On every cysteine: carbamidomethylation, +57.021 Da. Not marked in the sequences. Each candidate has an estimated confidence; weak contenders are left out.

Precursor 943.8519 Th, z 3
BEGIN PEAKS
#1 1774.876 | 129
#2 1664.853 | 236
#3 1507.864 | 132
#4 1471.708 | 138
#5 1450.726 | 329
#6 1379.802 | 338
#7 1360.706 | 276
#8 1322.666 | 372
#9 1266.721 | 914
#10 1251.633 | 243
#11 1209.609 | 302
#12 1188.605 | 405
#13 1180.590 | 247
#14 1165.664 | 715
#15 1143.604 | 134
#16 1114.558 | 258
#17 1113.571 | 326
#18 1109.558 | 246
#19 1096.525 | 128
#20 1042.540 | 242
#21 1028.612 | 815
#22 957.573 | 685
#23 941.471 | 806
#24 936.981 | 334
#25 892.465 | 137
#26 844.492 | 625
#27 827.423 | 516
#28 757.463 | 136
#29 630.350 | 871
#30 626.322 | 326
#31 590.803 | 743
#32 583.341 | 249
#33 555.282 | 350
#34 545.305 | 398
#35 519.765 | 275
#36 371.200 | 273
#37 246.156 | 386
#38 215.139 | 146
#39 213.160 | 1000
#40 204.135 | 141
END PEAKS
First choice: RVDVLEDNPAAAAQITHALSLVGLEAR
Posterior probability: 90%
Modifications: none; Formula: C122H205N37O40; Monoisotopic mass: 2828.5145 Da; Intensity explained: 78%; Bond coverage: 17 of 26; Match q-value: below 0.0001; Source protein: histidine kinase (MXAN_4465, Q1D3Y7); Species: Myxococcus xanthus; Precursor neutral mass: 2828.534 Da
Assignments:
BEGIN PEAKS
#1 1774.876 | 129 <?>
#2 1664.853 | 236 <b16>
#3 1507.864 | 132 <y14>
#4 1471.708 | 138 <?>
#5 1450.726 | 329 <b14>
#6 1379.802 | 338 <y13>
#7 1360.706 | 276 <?>
#8 1322.666 | 372 <b13>
#9 1266.721 | 914 <y12>
#10 1251.633 | 243 <b12>
#11 1209.609 | 302 <?>
#12 1188.605 | 405 <?>
#13 1180.590 | 247 <b11>
#14 1165.664 | 715 <y11>
#15 1143.604 | 134 <?>
#16 1114.558 | 258 <?>
#17 1113.571 | 326 <?>
#18 1109.558 | 246 <b10>
#19 1096.525 | 128 <?>
#20 1042.540 | 242 <?>
#21 1028.612 | 815 <y10>
#22 957.573 | 685 <y9>
#23 941.471 | 806 <b8>
#24 936.981 | 334 <b18^2>
#25 892.465 | 137 <b17-H2O^2>
#26 844.492 | 625 <y8>
#27 827.423 | 516 <b7>
#28 757.463 | 136 <y7>
#29 630.350 | 871 <?>
#30 626.322 | 326 <b12^2>
#31 590.803 | 743 <b11^2>
#32 583.341 | 249 <y11^2>
#33 555.282 | 350 <b10^2>
#34 545.305 | 398 <y5>
#35 519.765 | 275 <b9^2>
#36 371.200 | 273 <b3>
#37 246.156 | 386 <y2>
#38 215.139 | 146 <int IT>
#39 213.160 | 1000 <int VL>
#40 204.135 | 141 <?>
END PEAKS

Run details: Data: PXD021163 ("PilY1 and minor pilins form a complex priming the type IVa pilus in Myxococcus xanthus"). Sample organism: Myxococcus xanthus DK 1622. Sample conditions: strain: DK1622 derivative. Cleavage enzyme: trypsin. MS used: Q Exactive.